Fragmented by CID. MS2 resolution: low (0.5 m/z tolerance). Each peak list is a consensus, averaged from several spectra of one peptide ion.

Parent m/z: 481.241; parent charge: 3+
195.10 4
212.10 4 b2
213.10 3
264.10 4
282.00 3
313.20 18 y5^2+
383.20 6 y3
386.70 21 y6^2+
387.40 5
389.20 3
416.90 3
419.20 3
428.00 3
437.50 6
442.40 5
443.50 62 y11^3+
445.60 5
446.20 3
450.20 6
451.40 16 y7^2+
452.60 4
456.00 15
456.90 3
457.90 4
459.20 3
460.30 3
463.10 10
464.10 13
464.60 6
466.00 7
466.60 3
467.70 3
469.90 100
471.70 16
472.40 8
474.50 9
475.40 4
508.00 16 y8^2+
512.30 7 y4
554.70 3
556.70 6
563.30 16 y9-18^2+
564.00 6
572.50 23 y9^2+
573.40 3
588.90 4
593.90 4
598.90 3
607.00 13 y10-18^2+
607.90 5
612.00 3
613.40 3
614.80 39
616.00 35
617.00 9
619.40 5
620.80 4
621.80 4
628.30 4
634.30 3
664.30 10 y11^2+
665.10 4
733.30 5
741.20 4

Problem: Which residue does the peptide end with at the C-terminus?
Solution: Arginine (R)

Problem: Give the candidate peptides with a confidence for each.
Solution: NPSELEFLEHAR
Match probability: 99%
Close rivals: n/a

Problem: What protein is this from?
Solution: Paired amphipathic helix protein pst1 (pst1, Q09750), residues 511 to 522.

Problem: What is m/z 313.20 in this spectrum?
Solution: The ion observed at m/z 313.20 is y5^2+. It represents the last 5 residues (LEHAR), charge 2+.